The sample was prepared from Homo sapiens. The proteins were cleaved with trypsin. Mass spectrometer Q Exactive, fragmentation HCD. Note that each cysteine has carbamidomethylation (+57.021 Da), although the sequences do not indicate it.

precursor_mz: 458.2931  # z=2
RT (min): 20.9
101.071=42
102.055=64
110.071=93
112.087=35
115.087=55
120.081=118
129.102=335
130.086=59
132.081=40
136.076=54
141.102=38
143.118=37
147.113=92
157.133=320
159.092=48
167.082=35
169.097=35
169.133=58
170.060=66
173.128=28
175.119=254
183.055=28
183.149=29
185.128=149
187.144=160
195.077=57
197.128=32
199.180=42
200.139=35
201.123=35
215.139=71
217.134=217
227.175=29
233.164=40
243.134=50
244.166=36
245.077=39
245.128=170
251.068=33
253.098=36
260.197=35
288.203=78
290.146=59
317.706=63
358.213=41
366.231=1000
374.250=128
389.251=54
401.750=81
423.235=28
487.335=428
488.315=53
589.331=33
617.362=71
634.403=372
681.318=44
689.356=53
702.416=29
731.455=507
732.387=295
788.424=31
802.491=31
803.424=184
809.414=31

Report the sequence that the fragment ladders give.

Converting the precursor at m/z 458.2931 (2+) to neutral mass gives 914.572 Da.

Reading from the C-terminal end, the y series starts at water plus a proton (19.018):
y1 175.119: +156.101 = R
y3 374.250: +199.131 = a gap that fits A + K (order open)
y4 487.335: +113.085 = L/I
y5 634.403: +147.068 = F
y6 731.455: +97.052 = P
y7 802.491: +71.036 = A
From the last y ion to the intact peptide (MH+): 113.09 = L/I

Reading, N- to C-terminus: LAPFL<199.131>R (unresolved stretches are given as masses). Leu and Ile weigh the same, so both are written L.

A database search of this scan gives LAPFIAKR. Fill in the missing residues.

Gap 199.131 -> AK (199.132)
The whole peptide comes to 914.570 Da, against 914.572 measured.

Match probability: 0.99
Explained peaks: 175.12 -> y1, 374.25 -> y3, 487.34 -> y4, 634.40 -> y5, 317.71 -> y5++, 731.46 -> y6, 366.23 -> y6++, 802.49 -> y7, 401.75 -> y7++, 185.13 -> b2, 157.13 -> a2, 141.10 -> int. AP-CO, 169.10 -> int. AP, 200.14 -> int. AK, 217.13 -> int. PF-CO, 245.13 -> int. PF, 358.21 -> int. PFI, 112.09 -> imm. R-NH3, 120.08 -> imm. F